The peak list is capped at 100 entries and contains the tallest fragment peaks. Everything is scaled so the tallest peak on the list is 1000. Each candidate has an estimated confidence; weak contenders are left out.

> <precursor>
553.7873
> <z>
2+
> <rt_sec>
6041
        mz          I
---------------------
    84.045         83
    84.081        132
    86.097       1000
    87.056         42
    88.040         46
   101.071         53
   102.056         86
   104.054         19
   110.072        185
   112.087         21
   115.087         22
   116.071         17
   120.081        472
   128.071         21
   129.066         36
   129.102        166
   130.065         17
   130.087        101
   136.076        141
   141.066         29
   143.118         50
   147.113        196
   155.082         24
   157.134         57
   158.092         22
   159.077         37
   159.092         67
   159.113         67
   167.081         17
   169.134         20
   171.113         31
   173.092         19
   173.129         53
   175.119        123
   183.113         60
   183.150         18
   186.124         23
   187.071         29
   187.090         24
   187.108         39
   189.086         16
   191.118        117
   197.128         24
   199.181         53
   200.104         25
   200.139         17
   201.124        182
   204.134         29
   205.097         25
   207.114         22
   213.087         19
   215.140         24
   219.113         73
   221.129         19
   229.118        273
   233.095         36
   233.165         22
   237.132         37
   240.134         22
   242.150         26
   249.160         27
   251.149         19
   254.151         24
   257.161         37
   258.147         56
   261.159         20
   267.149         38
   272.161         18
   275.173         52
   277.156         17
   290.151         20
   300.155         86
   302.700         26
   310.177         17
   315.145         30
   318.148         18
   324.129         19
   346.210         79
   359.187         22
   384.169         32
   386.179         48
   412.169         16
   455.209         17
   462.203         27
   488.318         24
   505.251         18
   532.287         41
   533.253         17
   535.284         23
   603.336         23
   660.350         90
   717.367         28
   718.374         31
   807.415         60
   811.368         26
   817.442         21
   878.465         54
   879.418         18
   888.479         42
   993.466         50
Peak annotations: 84.045 [immonium Q-NH3] | 84.081 [immonium K-NH3] | 86.097 [immonium L/I] | 88.040 [immonium D] | 101.071 [immonium Q] | 120.081 [immonium F] | 129.066 [internal GA] | 129.102 [y1-H2O] | 130.087 [y1-NH3] | 147.113 [y1] | 159.077 [internal DA-CO] | 159.092 [immonium W] | 187.071 [internal DA] | 191.118 [internal AF-CO] | 200.104 [internal AQ] | 201.124 [a2] | 205.097 [internal FG] | 219.113 [internal AF] | 229.118 [b2] | 257.161 [y2-H2O] | 258.147 [y2-NH3] | 272.161 [a3] | 275.173 [y2] | 300.155 [b3] | 315.145 [internal GAW] | 346.210 [y3] | 386.179 [internal WAQ] | 532.287 [y4] | 603.336 [y5] | 660.350 [y6] | 807.415 [y7] | 878.465 [y8] | 993.466 [y9]
Call: IDAFGAWAQK
Reliability: firm
Modifications: none
Monoisotopic mass: 1105.5556 Da
Precursor mass error: +4.0 ppm
Matched intensity: 63%
Organism: Caenorhabditis elegans
Precursor neutral mass: 1105.560 Da
Order taken from the database: none

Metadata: The study covers Caenorhabditis elegans and Homo sapiens. Proteolysis: trypsin. Note that the data were acquired on Q Exactive HF with HCD fragmentation.